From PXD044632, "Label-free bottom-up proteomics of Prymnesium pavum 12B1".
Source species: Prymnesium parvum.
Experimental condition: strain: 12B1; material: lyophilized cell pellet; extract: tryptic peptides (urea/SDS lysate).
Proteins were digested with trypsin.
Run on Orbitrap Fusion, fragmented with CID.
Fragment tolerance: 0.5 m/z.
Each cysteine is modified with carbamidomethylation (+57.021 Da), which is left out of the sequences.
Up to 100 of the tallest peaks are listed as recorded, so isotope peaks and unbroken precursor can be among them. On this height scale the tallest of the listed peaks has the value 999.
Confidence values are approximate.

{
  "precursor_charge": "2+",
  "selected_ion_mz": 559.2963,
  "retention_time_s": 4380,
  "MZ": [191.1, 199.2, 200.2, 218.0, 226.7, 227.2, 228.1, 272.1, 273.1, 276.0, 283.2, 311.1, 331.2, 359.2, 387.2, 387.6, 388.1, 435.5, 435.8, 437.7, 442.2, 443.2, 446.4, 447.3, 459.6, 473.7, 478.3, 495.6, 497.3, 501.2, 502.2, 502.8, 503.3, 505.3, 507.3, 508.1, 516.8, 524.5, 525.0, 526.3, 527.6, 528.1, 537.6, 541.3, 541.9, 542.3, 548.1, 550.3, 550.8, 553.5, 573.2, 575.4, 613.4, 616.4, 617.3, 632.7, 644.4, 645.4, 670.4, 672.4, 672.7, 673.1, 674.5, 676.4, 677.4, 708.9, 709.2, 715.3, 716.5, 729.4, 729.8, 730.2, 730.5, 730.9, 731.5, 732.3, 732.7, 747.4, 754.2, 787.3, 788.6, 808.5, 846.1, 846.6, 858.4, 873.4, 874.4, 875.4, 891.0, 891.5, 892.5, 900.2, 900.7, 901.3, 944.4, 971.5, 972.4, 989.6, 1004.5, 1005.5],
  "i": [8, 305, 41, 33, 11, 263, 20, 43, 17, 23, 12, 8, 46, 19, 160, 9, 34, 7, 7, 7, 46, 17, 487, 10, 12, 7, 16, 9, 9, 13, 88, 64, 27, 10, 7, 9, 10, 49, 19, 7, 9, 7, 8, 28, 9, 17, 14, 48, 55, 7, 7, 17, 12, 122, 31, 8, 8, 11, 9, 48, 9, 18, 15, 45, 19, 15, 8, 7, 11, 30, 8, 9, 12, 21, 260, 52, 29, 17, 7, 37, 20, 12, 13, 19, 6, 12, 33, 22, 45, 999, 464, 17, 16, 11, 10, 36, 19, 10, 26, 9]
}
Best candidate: LLCDGIDLAK
Est. probability: 99%
PTMs: only the fixed ones
Formula: C48H84N12O16S
Mass error: -6.1 ppm
Intensity explained: 75%
Bond coverage: 8 of 9
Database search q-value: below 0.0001
From protein: T-complex protein 1 subunit zeta (AB1Y20_017140, A0AB34I864)
Residues: 120-129
Measured neutral mass: 1116.578 Da
Order not fixed by the main ion series: G5-I6
Identified fragments: 199.2 is a2+ | 218.0 is y2+ | 227.2 is b2+ | 331.2 is y3+ | 387.2 is b3+ | 446.4 is y4+ or y8++ | 502.2 is b4+ | 502.8 is y9++ | 550.3 is precursor-H2O++ | 616.4 is y6+ | 617.3 is y6+ 13C | 672.4 is b6+ | 731.5 is y7+ | 732.3 is y7+ 13C | 787.3 is b7+ | 874.4 is y8-NH3+ | 875.4 is y8-NH3+ 13C | 891.5 is y8+ | 892.5 is y8+ 13C | 971.5 is b9+ | 972.4 is b9+ 13C | 1004.5 is y9+ | 1005.5 is y9+ 13C